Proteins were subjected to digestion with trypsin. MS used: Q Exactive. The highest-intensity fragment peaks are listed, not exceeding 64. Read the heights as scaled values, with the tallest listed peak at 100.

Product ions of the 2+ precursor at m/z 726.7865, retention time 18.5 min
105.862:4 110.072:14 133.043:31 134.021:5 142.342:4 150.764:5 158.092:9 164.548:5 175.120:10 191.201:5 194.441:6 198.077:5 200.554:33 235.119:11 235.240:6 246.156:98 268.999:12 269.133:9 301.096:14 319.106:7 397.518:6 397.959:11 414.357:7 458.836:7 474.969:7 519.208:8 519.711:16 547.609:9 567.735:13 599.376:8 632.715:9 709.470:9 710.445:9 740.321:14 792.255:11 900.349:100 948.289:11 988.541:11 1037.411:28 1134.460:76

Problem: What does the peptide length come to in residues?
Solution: A total of 12 residues.

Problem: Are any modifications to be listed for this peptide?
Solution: Yes. What should be reported: carbamidomethylation on C3 and carbamidomethylation on C6.

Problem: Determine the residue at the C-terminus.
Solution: It is arginine (R).

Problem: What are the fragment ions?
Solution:
y1: 175.120
y2: 246.156
y6: 740.321
y7: 900.349
y8: 1037.411
y8++: 519.208
y9: 1134.460
y9++: 567.735
b3: 319.106
y1-NH3: 158.092
b3-H2O: 301.096
int. PH: 235.119
imm(H): 110.072
imm(C(cam)): 133.043

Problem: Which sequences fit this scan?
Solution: GTC(+57.02)PHC(+57.02)SYEDAR
How sure: secure, 99%
Next best: n/a